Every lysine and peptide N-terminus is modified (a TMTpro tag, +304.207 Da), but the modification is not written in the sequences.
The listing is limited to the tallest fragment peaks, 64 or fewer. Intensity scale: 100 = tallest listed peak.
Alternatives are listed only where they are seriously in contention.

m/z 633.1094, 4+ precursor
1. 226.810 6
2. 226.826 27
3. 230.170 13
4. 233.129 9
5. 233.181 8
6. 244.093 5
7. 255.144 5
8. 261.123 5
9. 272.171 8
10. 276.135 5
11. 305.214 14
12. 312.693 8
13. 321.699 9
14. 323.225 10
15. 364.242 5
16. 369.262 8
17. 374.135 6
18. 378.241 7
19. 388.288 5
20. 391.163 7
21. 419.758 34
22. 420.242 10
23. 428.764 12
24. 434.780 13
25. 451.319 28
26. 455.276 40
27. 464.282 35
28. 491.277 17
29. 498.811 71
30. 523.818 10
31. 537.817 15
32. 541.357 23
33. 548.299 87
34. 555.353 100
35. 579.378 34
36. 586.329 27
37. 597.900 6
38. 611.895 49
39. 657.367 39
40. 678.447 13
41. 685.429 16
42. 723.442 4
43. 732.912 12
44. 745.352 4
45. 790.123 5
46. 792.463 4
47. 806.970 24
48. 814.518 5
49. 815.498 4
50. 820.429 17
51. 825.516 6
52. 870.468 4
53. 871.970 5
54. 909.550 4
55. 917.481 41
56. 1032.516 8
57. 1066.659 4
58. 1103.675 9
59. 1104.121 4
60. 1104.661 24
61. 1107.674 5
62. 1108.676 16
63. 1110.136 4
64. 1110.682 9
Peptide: KMQIIFQDPYASLNPR, 0.99
Molecular formula: C103[13C]14H187N25[15N]4O30S
Backbone bonds with an ion: 12 of 15
Organism: Bdellovibrio bacteriovorus
Order not shown by the fragments: S12-N14, P15-R16
Labelled peaks:
mz,ion
255.144,y2-NH3
272.171,y2
305.214,intact tag
369.262,b1²⁺
391.163,FQD internal
434.780,b2²⁺
498.811,b3²⁺
555.353,b4²⁺
586.329,y5
611.895,b5²⁺
657.367,y6
685.429,b6²⁺
806.970,b8²⁺
820.429,y7
917.481,y8
1032.516,y9

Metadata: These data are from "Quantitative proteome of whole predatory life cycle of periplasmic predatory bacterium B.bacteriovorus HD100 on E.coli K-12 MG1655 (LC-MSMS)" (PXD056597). Taxon: Bdellovibrio bacteriovorus HD100. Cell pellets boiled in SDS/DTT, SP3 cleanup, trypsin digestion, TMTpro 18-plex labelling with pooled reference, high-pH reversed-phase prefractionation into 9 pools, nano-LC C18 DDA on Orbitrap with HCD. Experimental condition: strain: HD100 and K-12 MG1655; material: cell pellet; genotype: wild type; medium: Ca/HEPES buffer. Enzyme used for proteolysis: trypsin. Tandem mass spectra were obtained on Orbitrap Fusion Lumos.